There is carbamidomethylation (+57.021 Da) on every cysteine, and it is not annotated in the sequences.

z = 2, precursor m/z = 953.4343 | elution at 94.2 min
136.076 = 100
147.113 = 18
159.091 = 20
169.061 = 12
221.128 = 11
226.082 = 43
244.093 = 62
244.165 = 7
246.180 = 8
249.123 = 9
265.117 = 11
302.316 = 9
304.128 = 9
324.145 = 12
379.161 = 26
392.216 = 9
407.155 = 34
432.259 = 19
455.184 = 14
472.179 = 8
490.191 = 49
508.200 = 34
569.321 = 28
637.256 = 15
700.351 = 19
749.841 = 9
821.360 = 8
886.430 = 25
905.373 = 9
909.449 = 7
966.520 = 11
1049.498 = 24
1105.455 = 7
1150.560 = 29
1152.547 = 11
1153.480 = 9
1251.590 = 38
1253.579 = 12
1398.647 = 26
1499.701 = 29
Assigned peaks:
imm(Y) 136.076
y1 147.113
imm(W) 159.091
b2-H2O 169.061
internal TF-CO 221.128
b3-H2O 226.082
b3 244.093
y2 246.180
internal TF 249.123
internal YT 265.117
internal HW 324.145
a4 379.161
b4 407.155
y3 432.259
internal WMH 455.184
b5-H2O 490.191
b5 508.200
y4 569.321
b6-H2O 637.256
y5 700.351
y6 886.430
y7 1049.498
y8 1150.560
y9 1251.590
y10 1398.647
y11 1499.701
ID: (fo)-ASGYTFTTYWMHWVK
ID confidence: good, 85%
Close rivals: another sequence or form (speculative, 15%)
Molecular formula: C92H120N20O23S
Calculated mass: 1904.8556 Da
Share of listed intensity explained: 85%
Bonds covered: 12 of 14
Protein: ScFv 6H8 protein (scFv 6H8, Q7TQM2)
Protein's organism: Mus musculus
Neutral mass: 1904.854 Da

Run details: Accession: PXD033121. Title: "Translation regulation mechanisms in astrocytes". The analysed material came from Mus musculus. Protein cleavage by trypsin. Which instrument and fragmentation? Q Exactive HF and HCD.